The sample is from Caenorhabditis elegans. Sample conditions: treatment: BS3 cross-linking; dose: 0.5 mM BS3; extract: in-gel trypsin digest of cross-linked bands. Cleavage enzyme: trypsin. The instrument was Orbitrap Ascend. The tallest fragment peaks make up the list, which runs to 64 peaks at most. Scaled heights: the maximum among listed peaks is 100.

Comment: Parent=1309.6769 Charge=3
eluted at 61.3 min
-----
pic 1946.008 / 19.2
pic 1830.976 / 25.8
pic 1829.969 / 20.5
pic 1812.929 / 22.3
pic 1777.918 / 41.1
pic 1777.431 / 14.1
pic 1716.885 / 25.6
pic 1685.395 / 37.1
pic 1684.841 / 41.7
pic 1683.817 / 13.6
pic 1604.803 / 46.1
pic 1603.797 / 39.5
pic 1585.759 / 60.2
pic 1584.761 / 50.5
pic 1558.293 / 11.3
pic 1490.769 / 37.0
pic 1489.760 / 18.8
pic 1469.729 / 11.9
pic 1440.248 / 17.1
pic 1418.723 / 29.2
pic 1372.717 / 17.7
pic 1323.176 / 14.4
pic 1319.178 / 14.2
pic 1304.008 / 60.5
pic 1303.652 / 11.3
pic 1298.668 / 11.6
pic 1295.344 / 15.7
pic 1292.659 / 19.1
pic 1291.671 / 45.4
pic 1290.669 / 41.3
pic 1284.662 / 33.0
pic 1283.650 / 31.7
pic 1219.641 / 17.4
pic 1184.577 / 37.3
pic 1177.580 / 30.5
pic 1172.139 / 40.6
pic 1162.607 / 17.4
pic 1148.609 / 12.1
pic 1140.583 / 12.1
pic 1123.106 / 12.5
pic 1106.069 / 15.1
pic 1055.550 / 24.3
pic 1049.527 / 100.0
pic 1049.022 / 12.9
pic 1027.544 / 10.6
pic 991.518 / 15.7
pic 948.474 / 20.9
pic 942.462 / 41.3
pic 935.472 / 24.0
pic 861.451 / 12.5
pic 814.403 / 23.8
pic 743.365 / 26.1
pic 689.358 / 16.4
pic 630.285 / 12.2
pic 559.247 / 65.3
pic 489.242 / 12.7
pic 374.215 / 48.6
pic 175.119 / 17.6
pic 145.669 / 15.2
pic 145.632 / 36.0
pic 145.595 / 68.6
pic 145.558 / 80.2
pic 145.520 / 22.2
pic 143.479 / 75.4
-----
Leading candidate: RSEADALAQLEVGEDVKGIDIINAQLQTSTASIDAQR at M+1 (prob. 55%) / anything else (prob. 45%)
Peaks accounted for: y_1 at 175.12 | y_3 at 374.22 | y_4 at 489.24 | y_6 at 689.36 | y_8 at 861.45 | y_9 at 948.47 | y_10 at 1049.53 | y_11 at 1177.58 | y_12 at 1290.67 | y_13 at 1418.72 | y_14 at 1489.76 | y_15 at 1603.80 | y_16 at 1716.89 | y_17 at 1829.97 | y_34++ at 1777.43 | b_5 at 559.25 | b_6 at 630.29 | b_7 at 743.37 | b_8 at 814.40 | b_9 at 942.46 | b_10 at 1055.55 | b_11 at 1184.58 | b_12 at 1283.65 | b_14 at 1469.73 | b_15 at 1584.76 | b_16 at 1683.82 | b_19++ at 991.52 | b_20++ at 1049.02 | y_17-NH3 at 1812.93 | y_24-H2O++ at 1284.66 | p-NH3+++ at 1303.65 | y_12 iso1 at 1291.67 | y_14 iso1 at 1490.77 | b_15 iso1 at 1585.76 | y_15 iso1 at 1604.80 | y_17 iso1 at 1830.98